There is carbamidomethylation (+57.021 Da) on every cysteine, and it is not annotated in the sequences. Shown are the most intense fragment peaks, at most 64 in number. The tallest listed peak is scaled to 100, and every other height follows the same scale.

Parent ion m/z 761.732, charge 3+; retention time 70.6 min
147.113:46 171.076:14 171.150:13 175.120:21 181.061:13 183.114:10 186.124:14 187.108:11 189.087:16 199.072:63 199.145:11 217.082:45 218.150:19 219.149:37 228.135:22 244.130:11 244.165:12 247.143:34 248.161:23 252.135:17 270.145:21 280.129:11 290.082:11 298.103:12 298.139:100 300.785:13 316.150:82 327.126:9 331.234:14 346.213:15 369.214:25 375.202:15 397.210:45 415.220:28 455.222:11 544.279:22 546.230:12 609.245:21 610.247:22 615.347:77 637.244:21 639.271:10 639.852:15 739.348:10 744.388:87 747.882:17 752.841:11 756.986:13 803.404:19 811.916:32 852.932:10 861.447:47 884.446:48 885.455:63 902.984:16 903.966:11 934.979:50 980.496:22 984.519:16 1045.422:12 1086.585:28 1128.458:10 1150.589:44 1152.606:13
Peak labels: 147.113 -> y1; 615.347 -> y6; 1150.589 -> y10; 639.852 -> y11²⁺; 747.882 -> y13²⁺; 811.916 -> y14²⁺; 861.447 -> y15²⁺; 934.979 -> y16²⁺; 984.519 -> y17²⁺; 217.082 -> b2; 316.150 -> b3; 415.220 -> b4; 803.404 -> y14-NH3²⁺; 852.932 -> y15-NH3²⁺; 902.984 -> y16-CH4SO²⁺; 199.072 -> b2-H2O; 298.139 -> b3-H2O; 397.210 -> b4-H2O; 544.279 -> b5-H2O; 189.087 -> a2; 171.150 -> internal-VV-CO; 187.108 -> internal-SV; 199.145 -> internal-VV; 219.149 -> internal-VF-CO; 228.135 -> internal-VQ; 244.130 -> internal-DK; 247.143 -> internal-VF; 346.213 -> internal-VVF; 375.202 -> internal-FVQ
Likeliest peptide: ESVVFVQTDKPM(+15.99)YKPGQSVK, 0.99
Share of listed intensity explained: 58%
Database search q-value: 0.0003
Observed mass: 2282.174 Da
Order not fixed by the main ion series: E1-S2, T8-D9, P11-K14, P15-V19

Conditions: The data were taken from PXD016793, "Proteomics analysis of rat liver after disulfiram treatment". The sample was obtained from Rattus norvegicus. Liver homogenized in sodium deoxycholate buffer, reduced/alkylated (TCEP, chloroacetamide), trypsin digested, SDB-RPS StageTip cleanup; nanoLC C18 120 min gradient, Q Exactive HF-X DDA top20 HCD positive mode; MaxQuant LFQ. enzyme=trypsin. Spectra were acquired by HCD fragmentation.